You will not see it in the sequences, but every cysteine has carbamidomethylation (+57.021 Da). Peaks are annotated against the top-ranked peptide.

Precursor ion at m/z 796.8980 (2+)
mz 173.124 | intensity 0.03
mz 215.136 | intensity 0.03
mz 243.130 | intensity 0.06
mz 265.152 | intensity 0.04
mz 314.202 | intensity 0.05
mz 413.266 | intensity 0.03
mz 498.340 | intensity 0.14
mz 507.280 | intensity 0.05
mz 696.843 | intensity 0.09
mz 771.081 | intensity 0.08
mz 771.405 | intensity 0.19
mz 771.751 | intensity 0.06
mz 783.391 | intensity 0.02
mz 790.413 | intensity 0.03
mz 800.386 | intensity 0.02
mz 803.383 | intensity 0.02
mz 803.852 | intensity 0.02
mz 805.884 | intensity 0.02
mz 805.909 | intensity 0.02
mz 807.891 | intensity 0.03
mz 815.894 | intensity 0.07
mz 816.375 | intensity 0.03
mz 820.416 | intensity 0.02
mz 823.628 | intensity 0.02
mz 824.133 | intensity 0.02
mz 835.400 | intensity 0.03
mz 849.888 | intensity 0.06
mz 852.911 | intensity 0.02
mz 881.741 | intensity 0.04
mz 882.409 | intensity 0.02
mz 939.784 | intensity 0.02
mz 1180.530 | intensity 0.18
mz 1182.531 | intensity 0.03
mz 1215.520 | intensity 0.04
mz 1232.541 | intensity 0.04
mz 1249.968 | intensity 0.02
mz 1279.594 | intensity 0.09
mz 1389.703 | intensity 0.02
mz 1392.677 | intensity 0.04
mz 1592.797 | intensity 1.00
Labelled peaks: 1180.530: y10, 1279.594: y11 +V, 1392.677: y12 +L, 696.843: y12(2+), 1592.797: precursor
Leading candidate: TVLVGDFNNEESIR [low]

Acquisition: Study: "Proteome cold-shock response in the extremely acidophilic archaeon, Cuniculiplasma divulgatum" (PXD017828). organism=Cuniculiplasma divulgatum. Conditions of this sample: strain: S5 (JCM 30642T); material: cells; medium: modified DSMZ medium 88. Peptides were produced with trypsin as the protease.